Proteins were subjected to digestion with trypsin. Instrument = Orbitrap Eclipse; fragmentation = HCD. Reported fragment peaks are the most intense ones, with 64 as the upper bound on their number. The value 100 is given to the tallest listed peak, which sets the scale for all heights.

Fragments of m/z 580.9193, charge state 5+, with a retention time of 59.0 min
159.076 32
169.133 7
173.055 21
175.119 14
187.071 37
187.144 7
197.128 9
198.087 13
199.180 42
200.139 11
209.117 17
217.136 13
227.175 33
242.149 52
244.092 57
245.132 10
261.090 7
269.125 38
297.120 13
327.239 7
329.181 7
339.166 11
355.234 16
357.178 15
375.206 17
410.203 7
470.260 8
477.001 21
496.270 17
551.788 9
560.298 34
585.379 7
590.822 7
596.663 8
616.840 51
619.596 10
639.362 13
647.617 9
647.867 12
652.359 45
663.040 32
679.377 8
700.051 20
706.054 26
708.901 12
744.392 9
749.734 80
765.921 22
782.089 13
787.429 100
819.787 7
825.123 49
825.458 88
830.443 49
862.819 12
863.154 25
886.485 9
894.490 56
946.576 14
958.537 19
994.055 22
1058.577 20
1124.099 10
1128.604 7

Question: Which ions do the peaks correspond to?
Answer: {"175.119": "y1+ +R", "375.206": "y6++", "496.270": "y8++ +LE", "560.298": "y9++ +Q", "616.840": "y10++ +L", "652.359": "y11++ +A", "708.901": "y12++ +I", "765.921": "y13++ +N", "830.443": "y14++ +E", "894.490": "y15++ +K", "596.663": "y15+++", "958.537": "y16++ +K", "639.362": "y16+++", "994.055": "y17++ +A", "663.040": "y17+++", "1058.577": "y18++ +E", "706.054": "y18+++", "1124.099": "y19++ +M", "749.734": "y19+++", "787.429": "y20+++ +L", "825.123": "y21+++ +L", "862.819": "y22+++ +L", "187.071": "b2+ +AD", "244.092": "b3+ +G", "551.788": "y9-NH3++", "297.120": "b4-H2O+", "410.203": "b5-H2O+", "159.076": "a2+", "173.055": "int(DG)", "199.180": "int(LL-CO)", "200.139": "int(AK)", "217.136": "int(LM-CO)", "227.175": "int(LL)", "242.149": "int(LQ)", "245.132": "int(LM)", "261.090": "int(ME)", "329.181": "int(EAK)", "339.166": "int(ENI-H2O)", "355.234": "int(LQL)", "357.178": "int(ENI)", "825.458": "y21+++ iso1", "863.154": "y22+++ iso1"}

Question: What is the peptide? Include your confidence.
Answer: ADGALLLMEAKKENIALQLEAAFRER
ID confidence: 0.99

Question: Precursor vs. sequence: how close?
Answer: Compared with the calculated m/z (580.9191), the error amounts to +0.4 ppm.

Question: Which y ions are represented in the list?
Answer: y1, y6, y8, y9, y10, y11, y12, y13, y14, y15, y16, y17, y18, y19, y20, y21 and y22.

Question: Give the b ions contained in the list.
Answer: b2 and b3.

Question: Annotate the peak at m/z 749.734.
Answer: The peak at m/z 749.734 is y19+++: the last 19 residues (MEAKKENIALQLEAAFRER), charge 3+.